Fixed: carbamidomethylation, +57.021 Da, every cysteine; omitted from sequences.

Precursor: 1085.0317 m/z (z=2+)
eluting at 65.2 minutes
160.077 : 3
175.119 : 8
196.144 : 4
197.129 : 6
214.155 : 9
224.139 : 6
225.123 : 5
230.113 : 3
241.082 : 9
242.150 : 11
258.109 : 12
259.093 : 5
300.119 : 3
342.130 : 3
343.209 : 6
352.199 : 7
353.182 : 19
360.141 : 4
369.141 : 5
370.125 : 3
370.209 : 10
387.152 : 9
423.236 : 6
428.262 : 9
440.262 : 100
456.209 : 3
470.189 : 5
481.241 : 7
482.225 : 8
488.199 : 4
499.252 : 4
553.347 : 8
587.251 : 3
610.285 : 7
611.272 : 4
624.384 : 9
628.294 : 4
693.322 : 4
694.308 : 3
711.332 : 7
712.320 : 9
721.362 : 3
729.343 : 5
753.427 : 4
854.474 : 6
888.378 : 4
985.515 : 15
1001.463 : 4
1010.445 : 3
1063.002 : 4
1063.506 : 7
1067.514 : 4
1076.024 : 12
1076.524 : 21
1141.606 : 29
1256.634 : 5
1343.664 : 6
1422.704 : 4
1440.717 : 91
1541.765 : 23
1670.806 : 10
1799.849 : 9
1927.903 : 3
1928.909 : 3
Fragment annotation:
ion	m/z
y1 +R	175.12
y3 +PA	343.21
y4 +P	440.26
y5 +L	553.35
y6 +A	624.38
y7 +E	753.43
y8 +T	854.47
y9 +M	985.52
y11 +GV	1141.61
y12 +D	1256.63
y13 +S	1343.66
y14 +P	1440.72
y15 +T	1541.77
y16 +E	1670.81
y17 +E	1799.85
y18 +Q	1927.90
b2 +QL	242.15
b3 +Q	370.21
b4 +E	499.25
b5 +E	628.29
b6 +T	729.34
y4-NH3	423.24
y14-H2O	1422.70
b2-H2O	224.14
b2-NH3	225.12
b3-H2O	352.20
b3-NH3	353.18
b4-H2O	481.24
b4-NH3	482.23
b5-H2O	610.29
b5-NH3	611.27
b6-H2O	711.33
b6-NH3	712.32
b9-H2O	1010.45
a2	214.16
parent-H2O++	1076.02
parent-NH3++	1076.52
internal-QE-CO	230.11
internal-EE-H2O	241.08
internal-QE	258.11
internal-EE	259.09
internal-PSD	300.12
internal-EET-H2O	342.13
internal-EET	360.14
internal-QEE-H2O	369.14
internal-QEE	387.15
internal-PSDGV	456.21
internal-QEET	488.20
internal-PSDGVM	587.25
y18 isotope	1928.91
Peptide matches:
1. QLQEETPSDGVMTEALPPAR: very strong
Modifications: none | Precursor mass error: +3.2 ppm | Intensity explained: 90% | Bonds covered: 16 of 19 | Precursor neutral mass: 2168.049 Da | Order taken from the database: Q1-L2, G10-V11, P18-A19

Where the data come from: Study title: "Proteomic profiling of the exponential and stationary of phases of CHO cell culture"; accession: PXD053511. The analysed material came from Cricetulus griseus. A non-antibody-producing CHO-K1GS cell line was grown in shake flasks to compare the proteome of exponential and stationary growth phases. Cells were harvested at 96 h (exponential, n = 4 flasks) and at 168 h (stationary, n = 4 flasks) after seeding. Protease: trypsin. Fragmentation: HCD; instrument: Orbitrap Eclipse.